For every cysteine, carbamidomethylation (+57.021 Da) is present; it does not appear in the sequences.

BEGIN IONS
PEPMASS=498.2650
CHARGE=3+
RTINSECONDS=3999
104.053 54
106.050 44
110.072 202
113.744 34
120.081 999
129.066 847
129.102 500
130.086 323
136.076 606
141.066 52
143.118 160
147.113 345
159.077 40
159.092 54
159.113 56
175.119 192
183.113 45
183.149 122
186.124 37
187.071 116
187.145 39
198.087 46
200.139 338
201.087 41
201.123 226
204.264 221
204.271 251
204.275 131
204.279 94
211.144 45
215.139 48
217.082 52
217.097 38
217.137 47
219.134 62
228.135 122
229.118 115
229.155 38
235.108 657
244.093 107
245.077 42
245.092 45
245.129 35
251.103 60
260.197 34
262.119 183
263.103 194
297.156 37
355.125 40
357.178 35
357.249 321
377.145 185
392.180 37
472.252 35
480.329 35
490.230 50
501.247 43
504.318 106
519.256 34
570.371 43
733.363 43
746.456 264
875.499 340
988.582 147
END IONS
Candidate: GADFNLEGGKFPIK
Probability correct: 0.99
PTMs: none
Elemental formula: C69H105N17O20
Error: +0.7 ppm
Share of listed intensity explained: 46%
Bond coverage: 9 of 13
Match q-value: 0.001
Order not fixed by the main ion series: G1-A2, F4-N5, G8-K10
Peak identities:
120.081	immonium F
129.066	b2
129.102	y1-H2O
130.086	y1-NH3
147.113	y1
244.093	b3
260.197	y2
357.178	internal-NLE
357.249	y3
377.145	internal-DFN
490.230	internal-DFNL
504.318	y4
746.456	y7
875.499	y8
988.582	y9

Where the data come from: The digestion used trypsin. The data come from Q Exactive.